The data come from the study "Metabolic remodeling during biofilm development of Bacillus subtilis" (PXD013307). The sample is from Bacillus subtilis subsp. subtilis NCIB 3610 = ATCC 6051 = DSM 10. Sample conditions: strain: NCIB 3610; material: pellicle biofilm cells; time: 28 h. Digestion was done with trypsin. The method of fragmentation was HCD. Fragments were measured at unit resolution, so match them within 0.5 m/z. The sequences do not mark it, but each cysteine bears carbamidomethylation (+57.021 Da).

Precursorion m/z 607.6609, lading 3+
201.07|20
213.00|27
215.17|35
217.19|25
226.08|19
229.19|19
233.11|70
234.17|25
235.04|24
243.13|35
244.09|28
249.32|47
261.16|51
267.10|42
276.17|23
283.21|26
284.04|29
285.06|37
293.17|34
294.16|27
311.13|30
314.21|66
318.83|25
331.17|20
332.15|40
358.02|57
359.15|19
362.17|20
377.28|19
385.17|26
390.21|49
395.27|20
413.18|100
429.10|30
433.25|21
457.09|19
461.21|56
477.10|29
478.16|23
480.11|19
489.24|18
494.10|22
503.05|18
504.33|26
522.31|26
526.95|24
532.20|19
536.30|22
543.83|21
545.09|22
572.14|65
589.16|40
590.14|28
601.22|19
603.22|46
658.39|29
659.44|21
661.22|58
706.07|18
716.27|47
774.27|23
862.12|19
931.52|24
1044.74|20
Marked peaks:
b5^2+ 331.17
b3 385.17
y5 489.24
b4 532.20
y6 603.22
b5 661.22
y7 716.27
b6 774.27
Possible sequences:
1. K[+70.0419]SVFEISDEINGLATK (prob. 0.85)
Mods: butyrylation on K1; Intensity explained: 13%; Cleavages seen: 7 of 15; Organism: Bacillus subtilis; Precursor neutral mass: 1819.961 Da; Order not shown by the fragments: K1-V3, S7-E9, G12-K16